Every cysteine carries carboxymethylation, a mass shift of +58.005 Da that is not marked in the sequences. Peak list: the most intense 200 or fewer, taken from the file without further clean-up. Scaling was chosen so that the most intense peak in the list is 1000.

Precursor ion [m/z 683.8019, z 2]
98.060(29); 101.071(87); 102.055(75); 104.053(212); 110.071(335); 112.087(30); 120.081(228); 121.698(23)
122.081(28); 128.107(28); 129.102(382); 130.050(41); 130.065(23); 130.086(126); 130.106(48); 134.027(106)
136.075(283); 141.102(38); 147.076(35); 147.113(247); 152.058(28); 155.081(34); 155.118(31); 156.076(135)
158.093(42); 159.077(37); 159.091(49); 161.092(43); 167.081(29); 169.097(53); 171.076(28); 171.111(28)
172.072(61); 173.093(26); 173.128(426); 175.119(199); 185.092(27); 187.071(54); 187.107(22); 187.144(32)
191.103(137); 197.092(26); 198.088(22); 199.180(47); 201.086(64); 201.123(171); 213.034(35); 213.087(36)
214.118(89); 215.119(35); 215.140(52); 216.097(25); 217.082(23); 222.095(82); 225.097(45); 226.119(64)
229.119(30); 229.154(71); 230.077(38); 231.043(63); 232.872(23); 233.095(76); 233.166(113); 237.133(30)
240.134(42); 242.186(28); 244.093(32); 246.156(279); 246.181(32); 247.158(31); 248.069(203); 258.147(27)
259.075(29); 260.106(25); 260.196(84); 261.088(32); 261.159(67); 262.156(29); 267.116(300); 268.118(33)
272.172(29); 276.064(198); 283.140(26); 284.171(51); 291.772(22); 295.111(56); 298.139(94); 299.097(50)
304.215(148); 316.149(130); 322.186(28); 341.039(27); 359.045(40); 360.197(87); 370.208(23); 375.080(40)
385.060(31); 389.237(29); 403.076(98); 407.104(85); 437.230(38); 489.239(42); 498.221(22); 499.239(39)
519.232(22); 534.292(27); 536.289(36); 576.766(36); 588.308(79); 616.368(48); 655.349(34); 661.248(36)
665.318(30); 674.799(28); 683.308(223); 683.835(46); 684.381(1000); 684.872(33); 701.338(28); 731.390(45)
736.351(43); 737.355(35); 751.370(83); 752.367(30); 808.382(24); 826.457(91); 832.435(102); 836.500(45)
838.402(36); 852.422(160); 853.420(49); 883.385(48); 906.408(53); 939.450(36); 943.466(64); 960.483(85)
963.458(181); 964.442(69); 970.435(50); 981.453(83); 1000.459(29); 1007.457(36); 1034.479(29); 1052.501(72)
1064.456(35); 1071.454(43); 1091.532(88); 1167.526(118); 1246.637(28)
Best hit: NCMQTDNLELK (prob. 0.99)
Modified residues: only the fixed ones
Formula: C54H91N15O22S2
Calculated monoisotopic mass: 1365.5905 Da
Precursor error: -0.9 ppm
Matched intensity: 19%
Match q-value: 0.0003
Precursor neutral mass: 1365.589 Da
Cleavage: one end was not made by the enzyme
Stretches of unproven order: N1-C2, N7-L8
Ions assigned:
m/z 101.07: immonium Q
m/z 102.06: immonium E
m/z 104.05: immonium M
m/z 129.10: y1-H2O+
m/z 130.09: y1-NH3+
m/z 147.11: y1+
m/z 242.19: y2-H2O+
m/z 248.07: a2+
m/z 260.20: y2+
m/z 276.06: b2+
m/z 389.24: y3+
m/z 407.10: b3+
m/z 616.37: y5+
m/z 674.80: p-H2O++
m/z 731.39: y6+
m/z 832.44: y7+
m/z 943.47: y8-NH3+
m/z 1091.53: y9+

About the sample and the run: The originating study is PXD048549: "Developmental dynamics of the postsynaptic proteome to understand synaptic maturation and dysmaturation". Species listed for the study: Callithrix jacchus and Mus musculus. Postsynaptic density purified by differential and sucrose gradient centrifugation; reduction, carboxymethylation, desalting, trypsin digestion; nano-LC C18 250 min gradient on Q Exactive HF-X, positive mode, top-10 data-dependent acquisition, label-free quantification. Sample conditions: health: normal; time: adult; extract: postsynaptic density fraction. The proteins had been digested by trypsin. Fragment spectra were generated by HCD and measured on Q Exactive HF-X.